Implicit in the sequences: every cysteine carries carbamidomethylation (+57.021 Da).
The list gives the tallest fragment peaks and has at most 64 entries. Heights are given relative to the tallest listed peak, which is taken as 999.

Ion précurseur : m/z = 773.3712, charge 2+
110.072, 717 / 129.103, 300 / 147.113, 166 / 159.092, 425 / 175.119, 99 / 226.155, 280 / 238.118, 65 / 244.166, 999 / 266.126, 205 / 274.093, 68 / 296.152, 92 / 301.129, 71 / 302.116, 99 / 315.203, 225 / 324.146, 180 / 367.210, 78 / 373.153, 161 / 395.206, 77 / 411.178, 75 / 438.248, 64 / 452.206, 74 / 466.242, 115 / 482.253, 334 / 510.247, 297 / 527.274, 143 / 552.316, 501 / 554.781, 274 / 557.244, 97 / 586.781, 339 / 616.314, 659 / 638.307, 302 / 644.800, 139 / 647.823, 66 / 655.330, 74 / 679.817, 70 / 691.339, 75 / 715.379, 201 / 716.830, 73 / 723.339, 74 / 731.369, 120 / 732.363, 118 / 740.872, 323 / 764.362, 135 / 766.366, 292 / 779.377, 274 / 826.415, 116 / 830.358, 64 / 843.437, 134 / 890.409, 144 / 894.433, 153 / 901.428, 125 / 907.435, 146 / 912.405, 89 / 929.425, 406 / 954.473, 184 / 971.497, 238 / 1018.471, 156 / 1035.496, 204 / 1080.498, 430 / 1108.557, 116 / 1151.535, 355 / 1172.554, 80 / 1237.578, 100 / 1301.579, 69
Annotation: y1 +R 175.12 | y7 731.37 | y8 +Y 894.43 | y10 +GE 1080.50 | y11 +A 1151.54 | y12++ +H 644.80 | y14++ +GS 716.83 | b4 395.21 | b5 +A 466.24 | a4 367.21 | a5 438.25 | prec-H2O++ 764.36 | HAG internal 266.13 | imm H 110.07
Leading candidate: IGSHAGEYGGEALER
Posterior probability: 0.98
PTMs: none
Molecular formula: C65H100N20O24
Calculated mass: 1544.7219 Da
Precursor error: +3.8 ppm
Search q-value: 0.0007
Source protein: Hemoglobin subunit alpha (HBA, P68235)
Precursor neutral mass: 1544.728 Da
Looks chimeric with: VSWHQQYPGM(ox)APK (2+, m/z 772.87): y1 147.11 | y2 244.17 | y3 315.20 | b4 510.25 | y6 616.31 | b5 638.31 | b6 766.37 | y7 779.38 | y8 907.44 | b7 929.43 | y9 1035.50 | y10 1172.55 | b11 1301.58

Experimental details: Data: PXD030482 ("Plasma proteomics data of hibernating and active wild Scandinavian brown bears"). Species sampled: Ursus arctos arctos. The protein sample was treated with trypsin for digestion. Precursors were fragmented using HCD; instrument: Q Exactive HF.